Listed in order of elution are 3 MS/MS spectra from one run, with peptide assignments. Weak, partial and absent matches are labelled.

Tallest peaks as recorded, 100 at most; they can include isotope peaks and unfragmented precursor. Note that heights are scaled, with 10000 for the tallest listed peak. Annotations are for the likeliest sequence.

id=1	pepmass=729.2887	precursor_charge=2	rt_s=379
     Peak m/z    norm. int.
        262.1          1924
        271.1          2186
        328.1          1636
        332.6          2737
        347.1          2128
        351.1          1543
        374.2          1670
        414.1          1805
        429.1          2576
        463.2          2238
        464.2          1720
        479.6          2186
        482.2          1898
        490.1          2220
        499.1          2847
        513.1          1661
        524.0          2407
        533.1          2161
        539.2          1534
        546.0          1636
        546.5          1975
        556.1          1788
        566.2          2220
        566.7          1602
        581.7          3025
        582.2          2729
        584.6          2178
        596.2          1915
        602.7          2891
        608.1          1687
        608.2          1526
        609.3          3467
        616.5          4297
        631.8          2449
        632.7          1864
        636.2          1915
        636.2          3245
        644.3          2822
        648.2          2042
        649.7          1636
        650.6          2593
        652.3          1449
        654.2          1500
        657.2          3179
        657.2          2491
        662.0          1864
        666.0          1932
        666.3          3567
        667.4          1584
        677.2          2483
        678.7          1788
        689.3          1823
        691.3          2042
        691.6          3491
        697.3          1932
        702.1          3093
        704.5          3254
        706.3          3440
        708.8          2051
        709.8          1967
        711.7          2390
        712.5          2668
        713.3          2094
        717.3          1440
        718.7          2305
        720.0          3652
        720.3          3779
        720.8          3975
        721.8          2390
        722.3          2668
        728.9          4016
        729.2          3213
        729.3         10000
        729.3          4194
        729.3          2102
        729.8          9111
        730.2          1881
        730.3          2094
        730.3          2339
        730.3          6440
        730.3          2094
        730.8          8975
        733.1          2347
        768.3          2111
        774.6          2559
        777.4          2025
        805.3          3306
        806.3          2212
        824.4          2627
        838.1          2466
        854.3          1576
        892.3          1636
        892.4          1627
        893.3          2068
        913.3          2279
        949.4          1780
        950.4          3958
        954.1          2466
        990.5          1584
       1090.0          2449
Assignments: none made
Best hit: unidentified
Neutral mass: 1456.563 Da

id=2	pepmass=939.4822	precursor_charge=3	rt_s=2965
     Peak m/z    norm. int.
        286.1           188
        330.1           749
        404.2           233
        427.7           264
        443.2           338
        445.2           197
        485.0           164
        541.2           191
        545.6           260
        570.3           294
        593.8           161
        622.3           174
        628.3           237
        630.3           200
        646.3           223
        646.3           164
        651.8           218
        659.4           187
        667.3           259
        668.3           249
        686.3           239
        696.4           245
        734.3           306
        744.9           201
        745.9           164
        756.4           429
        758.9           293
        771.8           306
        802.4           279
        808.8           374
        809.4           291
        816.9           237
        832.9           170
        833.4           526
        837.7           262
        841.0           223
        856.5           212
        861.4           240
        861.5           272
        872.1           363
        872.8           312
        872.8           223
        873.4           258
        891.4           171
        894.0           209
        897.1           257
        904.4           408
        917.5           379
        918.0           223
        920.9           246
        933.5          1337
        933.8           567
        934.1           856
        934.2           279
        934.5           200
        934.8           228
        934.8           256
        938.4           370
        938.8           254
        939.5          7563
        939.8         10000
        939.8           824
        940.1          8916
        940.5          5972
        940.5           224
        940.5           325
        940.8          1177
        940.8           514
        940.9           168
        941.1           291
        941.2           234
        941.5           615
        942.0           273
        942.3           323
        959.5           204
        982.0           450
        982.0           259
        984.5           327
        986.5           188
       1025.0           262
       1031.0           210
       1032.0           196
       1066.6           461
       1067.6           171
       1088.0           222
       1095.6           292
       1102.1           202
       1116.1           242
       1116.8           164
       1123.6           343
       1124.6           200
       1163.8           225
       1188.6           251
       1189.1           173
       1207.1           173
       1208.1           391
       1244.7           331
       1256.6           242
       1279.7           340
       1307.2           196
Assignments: {"404.2": "y4+", "541.2": "y5+", "628.3": "y6+", "756.4": "y7+", "984.5": "y9+", "802.4": "y15++", "1066.6": "y20++", "1123.6": "y21++", "330.1": "b3+", "443.2": "b4+", "1031.0": "b19++", "1207.1": "b22++", "1256.6": "b23++", "1307.2": "b24++", "667.3": "b6-H2O+", "933.5": "precursor-H2O+++"}
Best hit: EAEIKNGRLAMNGMFGLEVQSHVTGK 99%
Molecular formula: C120H198N36O38S2; Neutral mass: 2815.425 Da

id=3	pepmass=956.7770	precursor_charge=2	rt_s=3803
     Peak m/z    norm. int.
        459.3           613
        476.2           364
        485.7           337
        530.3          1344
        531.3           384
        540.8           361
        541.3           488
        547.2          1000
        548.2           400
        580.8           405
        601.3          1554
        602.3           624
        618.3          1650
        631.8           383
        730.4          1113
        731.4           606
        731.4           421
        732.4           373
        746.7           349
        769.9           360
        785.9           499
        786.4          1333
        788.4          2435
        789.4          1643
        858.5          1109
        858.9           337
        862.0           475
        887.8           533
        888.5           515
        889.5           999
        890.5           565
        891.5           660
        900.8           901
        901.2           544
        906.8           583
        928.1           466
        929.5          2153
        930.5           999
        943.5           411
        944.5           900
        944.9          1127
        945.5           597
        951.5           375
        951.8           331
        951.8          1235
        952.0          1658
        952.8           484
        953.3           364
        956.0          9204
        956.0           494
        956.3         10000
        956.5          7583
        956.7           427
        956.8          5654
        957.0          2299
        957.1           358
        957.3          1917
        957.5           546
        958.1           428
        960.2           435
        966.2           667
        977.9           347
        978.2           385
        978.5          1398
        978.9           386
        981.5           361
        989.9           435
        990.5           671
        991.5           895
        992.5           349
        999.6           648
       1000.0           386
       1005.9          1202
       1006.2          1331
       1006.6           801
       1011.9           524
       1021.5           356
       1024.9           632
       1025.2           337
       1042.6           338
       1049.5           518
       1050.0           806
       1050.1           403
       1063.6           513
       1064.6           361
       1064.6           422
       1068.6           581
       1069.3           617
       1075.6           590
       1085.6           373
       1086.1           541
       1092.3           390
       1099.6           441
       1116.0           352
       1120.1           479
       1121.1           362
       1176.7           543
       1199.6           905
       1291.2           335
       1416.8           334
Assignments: none made
Best hit: no peptide assigned
Neutral mass: 1911.539 Da

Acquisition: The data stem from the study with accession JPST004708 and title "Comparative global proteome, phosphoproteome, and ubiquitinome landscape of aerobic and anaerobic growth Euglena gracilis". Origin (species): Euglena gracilis. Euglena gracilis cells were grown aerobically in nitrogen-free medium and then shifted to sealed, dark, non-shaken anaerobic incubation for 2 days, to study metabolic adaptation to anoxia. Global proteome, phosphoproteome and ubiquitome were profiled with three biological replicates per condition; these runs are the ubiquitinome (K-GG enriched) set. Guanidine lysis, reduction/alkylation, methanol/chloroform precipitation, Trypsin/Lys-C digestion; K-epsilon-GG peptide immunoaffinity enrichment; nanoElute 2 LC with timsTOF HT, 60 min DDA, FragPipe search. Peptides were generated by digestion with trypsin. Low-resolution MS/MS; allow 0.5 m/z on fragment masses.